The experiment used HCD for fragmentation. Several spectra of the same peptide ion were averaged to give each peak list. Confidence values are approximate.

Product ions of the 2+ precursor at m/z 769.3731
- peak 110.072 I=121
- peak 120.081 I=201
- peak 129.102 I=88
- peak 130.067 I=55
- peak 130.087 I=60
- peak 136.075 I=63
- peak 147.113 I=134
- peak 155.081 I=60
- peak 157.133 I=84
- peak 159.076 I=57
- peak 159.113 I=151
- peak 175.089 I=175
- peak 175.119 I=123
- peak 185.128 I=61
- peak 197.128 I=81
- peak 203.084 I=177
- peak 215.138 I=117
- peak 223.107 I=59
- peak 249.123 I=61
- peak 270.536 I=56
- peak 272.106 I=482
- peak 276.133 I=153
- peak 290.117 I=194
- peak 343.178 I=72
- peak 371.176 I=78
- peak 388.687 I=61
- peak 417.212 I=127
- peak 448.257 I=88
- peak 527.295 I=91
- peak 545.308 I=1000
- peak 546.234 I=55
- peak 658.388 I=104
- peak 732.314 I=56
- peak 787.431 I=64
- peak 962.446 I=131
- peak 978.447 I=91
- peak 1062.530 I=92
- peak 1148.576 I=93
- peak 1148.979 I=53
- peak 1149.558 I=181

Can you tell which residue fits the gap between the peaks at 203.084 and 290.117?
The two peaks differ by 87.033; this matches serine (S), residue mass 87.032.

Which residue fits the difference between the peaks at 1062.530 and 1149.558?
gap=87.028; residue=serine (S); residue mass=87.032

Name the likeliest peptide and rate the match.
MASVSSGMQ[Deamidated]LPPGFK, probability 99%

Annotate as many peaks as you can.
147.113  y1+ +K
448.257  y4+ +PGF
545.308  y5+ +P
658.388  y6+ +L
787.431  y7+ +Q[Deamidated]
1062.530  y10+ +SGM
1149.558  y11+ +S
203.084  b2+ +MA
290.117  b3+ +S
129.102  y1-H2O+
130.087  y1-NH3+
272.106  b3-H2O+
371.176  b4-H2O+
175.089  a2+
155.081  int(PG)
159.076  int(AS)
120.081  imm. F

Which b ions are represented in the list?
b2 and b3.

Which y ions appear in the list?
y1, y4, y5, y6, y7, y10 and y11.

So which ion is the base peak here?
You are looking at y5+ at m/z 545.308, which corresponds to the last 5 residues (PPGFK), charge 1+.